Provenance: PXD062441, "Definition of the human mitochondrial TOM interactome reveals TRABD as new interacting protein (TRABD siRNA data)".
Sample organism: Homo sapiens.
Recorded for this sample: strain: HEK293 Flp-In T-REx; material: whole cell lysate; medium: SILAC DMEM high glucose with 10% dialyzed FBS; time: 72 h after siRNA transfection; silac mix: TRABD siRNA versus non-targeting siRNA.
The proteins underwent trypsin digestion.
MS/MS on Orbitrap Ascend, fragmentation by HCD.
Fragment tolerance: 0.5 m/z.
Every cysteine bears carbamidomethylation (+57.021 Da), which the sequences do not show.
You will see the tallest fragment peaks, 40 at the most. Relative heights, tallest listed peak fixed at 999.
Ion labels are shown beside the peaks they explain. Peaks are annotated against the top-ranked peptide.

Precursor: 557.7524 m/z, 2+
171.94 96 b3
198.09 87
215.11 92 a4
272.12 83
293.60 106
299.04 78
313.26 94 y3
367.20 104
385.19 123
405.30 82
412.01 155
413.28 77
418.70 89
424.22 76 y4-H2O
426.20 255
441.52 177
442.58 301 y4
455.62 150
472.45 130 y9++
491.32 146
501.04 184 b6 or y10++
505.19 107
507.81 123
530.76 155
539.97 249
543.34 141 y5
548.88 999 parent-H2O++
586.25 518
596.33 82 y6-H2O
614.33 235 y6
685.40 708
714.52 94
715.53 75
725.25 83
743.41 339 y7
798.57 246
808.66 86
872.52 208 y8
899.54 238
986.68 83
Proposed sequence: GGGAEEATEAGR(+10.01), probability 0.99
PTMs: a heavy SILAC label on R12
Calculated monoisotopic mass: 1113.4926 Da
Matched intensity: 40%
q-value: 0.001
From protein: Gamma-taxilin (TXLNG, Q9NUQ3)
Organism: Homo sapiens
Neutral mass: 1113.490 Da
Order not fixed by the main ion series: A10-R12